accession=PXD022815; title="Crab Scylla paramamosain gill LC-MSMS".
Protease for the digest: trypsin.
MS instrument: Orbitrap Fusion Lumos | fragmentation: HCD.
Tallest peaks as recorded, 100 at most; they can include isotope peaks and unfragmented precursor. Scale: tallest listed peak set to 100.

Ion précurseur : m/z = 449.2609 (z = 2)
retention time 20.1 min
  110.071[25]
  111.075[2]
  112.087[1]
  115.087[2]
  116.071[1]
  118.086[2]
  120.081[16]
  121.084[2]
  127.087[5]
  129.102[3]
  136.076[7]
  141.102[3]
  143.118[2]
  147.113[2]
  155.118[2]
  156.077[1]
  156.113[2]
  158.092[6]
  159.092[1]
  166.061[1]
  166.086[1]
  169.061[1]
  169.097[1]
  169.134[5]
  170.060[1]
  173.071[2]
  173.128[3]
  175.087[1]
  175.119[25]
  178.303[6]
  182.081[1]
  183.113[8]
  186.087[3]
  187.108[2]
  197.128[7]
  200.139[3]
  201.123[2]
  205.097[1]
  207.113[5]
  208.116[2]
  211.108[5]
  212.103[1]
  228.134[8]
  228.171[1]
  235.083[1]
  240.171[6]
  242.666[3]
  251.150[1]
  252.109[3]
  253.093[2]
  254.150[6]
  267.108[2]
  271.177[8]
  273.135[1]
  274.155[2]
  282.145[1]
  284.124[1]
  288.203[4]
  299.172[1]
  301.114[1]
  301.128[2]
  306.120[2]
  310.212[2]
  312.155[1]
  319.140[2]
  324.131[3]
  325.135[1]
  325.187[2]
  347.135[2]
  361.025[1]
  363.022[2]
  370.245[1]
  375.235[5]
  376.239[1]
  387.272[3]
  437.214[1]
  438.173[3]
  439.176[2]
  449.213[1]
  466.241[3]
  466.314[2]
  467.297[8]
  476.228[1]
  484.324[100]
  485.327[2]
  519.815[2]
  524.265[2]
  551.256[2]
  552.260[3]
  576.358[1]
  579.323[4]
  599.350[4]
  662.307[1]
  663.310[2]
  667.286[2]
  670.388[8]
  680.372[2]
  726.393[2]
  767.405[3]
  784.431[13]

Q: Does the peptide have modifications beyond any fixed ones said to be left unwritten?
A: No, none.

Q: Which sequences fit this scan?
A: INADPVLR
Reliability: 99%

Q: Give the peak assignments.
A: imm(R-NH3) (112.09), y1-NH3 (158.09), PV-CO internal (169.13), y1 (175.12), NA internal (186.09), PV internal (197.13), a2 (200.14), b2-NH3 (211.11), b2 (228.13), y4^2 (242.67), a3 (271.18), b3-NH3 (282.15), ADP internal (284.12), y2 (288.20), b3 (299.17), NAD internal (301.11), PVL internal (310.21), DPV internal (312.16), y3-NH3 (370.25), y3 (387.27), y4-H2O (466.31), y4-NH3 (467.30), y4 (484.32), y4 13C (485.33), y5 (599.35), y6 (670.39), y7-NH3 (767.41), y7 (784.43)

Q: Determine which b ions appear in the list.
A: b2 and b3.

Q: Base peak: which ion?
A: The ion y4 accounts for m/z 484.324: the last 4 residues (PVLR), charge 1+.